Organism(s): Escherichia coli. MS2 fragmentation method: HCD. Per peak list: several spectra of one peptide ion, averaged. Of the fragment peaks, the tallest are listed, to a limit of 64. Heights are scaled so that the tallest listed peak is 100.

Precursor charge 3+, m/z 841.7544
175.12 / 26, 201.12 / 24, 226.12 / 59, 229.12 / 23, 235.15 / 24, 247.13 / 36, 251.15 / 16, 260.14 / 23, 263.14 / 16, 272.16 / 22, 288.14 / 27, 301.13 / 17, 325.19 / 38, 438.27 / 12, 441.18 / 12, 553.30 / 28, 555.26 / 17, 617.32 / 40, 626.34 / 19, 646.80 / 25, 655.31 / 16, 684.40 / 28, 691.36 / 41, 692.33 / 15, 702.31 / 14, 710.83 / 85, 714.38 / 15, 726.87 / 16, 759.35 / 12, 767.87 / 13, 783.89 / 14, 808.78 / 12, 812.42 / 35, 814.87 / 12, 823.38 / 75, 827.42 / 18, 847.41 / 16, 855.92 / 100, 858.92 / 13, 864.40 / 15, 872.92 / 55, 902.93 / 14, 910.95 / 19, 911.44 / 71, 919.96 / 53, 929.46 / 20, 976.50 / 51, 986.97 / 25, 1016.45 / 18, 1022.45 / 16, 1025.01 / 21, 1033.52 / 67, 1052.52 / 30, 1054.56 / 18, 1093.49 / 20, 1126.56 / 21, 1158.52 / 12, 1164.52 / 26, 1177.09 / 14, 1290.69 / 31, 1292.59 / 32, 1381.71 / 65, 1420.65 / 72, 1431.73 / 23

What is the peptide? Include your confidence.
VATWNLQGSNAPTENKWNTHVR [high]

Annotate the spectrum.
y1: 175.12
b3: 272.16
b5-17: 555.26
y5: 626.34
y11^2: 691.36
y12^2: 726.87
y6: 812.42
y14^2: 827.42
y15^2: 855.92
y16-18^2: 910.95
y16-17^2: 911.44
y16^2: 919.96
y17^2: 976.50
y18-17^2: 1025.01
y18^2: 1033.52
y8: 1054.56
y19^2: 1126.56
y20^2: 1177.09
y11: 1381.71

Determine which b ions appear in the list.
b3.

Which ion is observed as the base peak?
m/z 855.92 is due to y15^2, that is, the last 15 residues (GSNAPTENKWNTHVR), charge 2+.